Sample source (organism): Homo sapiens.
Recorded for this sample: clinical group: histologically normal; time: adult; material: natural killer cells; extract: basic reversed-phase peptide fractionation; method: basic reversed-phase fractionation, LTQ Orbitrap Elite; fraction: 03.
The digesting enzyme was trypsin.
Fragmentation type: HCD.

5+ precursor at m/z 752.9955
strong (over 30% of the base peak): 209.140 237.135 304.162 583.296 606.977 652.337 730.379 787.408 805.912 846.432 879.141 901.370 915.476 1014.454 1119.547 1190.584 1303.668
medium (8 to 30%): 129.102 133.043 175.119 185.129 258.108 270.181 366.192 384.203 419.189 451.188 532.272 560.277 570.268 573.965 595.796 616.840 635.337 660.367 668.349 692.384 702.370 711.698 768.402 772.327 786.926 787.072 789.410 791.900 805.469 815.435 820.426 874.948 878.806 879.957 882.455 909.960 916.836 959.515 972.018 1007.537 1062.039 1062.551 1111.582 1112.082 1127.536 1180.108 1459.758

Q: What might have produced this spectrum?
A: HVFGESDELIGQKVAHALAEGLGVIAC(cam)IGEKLDER (confident)

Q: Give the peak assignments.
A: {"immonium C(cam)": 133.043, "y1": 175.119, "internal AL": 185.129, "a2": 209.140, "b2": 237.135, "internal AEG": 258.108, "internal LGV": 270.181, "y2": 304.162, "b3-H2O": 366.192, "b3": 384.203, "y3": 419.189, "b8^2": 451.188, "y4": 532.272, "y9^2": 560.277, "b5": 570.268, "b16^3": 583.296, "y10^2": 595.796, "b17^3": 606.977, "y11^2": 652.337, "y5": 660.367, "b19^3": 668.349, "y13^2": 730.379, "b7": 772.327, "y14^2": 786.926, "b23^3": 787.072, "b23^3+i": 787.408, "y6": 789.410, "b15^2": 805.912, "y15^2": 815.435, "y7": 846.432, "y25^3": 878.806, "y25^3+i": 879.141, "y16^2": 879.957, "b8": 901.370, "b17^2": 909.960, "y17^2": 915.476, "y8": 959.515, "y18^2": 972.018, "y19^2": 1007.537, "b9": 1014.454, "y21^2": 1111.582, "y21^2+i": 1112.082, "y9": 1119.547, "b10": 1127.536, "b23^2": 1180.108, "y10": 1190.584, "y11": 1303.668, "y13": 1459.758}

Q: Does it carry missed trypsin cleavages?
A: 2 in total, after K13 and K31.

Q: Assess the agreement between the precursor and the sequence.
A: Theoretical m/z 752.9924; mass error +4.2 ppm.

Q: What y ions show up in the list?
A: y1, y2, y3, y4, y5, y6, y7, y8, y9, y10, y11, y13, y14, y15, y16, y17, y18, y19, y21 and y25.

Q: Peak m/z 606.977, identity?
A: m/z 606.977, ion b17^3, the first 17 residues (HVFGESDELIGQKVAHA), charge 3+.